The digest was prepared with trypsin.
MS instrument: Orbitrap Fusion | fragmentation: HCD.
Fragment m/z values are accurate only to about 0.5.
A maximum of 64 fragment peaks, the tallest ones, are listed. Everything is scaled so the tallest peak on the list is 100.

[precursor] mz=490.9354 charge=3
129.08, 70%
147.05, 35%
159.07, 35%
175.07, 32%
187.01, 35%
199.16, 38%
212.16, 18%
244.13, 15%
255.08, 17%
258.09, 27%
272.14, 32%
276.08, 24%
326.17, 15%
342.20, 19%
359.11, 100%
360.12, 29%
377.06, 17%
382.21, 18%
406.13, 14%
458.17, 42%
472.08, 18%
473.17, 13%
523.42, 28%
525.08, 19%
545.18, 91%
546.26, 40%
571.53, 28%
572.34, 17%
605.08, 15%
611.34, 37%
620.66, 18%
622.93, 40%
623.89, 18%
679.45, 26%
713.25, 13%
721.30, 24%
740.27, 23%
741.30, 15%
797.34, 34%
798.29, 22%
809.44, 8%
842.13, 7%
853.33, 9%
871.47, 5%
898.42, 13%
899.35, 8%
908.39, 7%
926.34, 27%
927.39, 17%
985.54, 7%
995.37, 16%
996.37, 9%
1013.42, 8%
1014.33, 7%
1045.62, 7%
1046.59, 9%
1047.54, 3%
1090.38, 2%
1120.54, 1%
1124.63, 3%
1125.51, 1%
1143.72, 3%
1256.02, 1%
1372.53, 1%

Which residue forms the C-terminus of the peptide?
Arginine (R)

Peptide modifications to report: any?
Negative.

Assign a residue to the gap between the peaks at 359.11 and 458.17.
Gap: 99.06 | Match: valine (V) | Residue mass: 99.07

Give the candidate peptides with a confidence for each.
LIRVEEGESVSPR [99%]

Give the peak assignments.
y1 = 175.07; a2 = 199.16; y2-NH3 = 255.08; y2 = 272.14; y3 = 359.11; y3 M+1 = 360.12; y4 = 458.17; y5 = 545.18; y5 M+1 = 546.26; b5 = 611.34; y11^2 = 622.93; y12^2 = 679.45; y7-H2O = 713.25; b6 = 740.27; b7 = 797.34; b7 M+1 = 798.29; b8-H2O = 908.39; b8 = 926.34; b8 M+1 = 927.39; b9 = 1013.42

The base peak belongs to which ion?
m/z 359.11 corresponds to y3, i.e. the last 3 residues (SPR), charge 1+.

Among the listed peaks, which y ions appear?
y1, y2, y3, y4, y5, y11 and y12.

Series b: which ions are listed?
b5, b6, b7, b8 and b9.

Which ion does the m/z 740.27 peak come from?
The peak at m/z 740.27 is assigned to b6, which represents the first 6 residues (LIRVEE), charge 1+.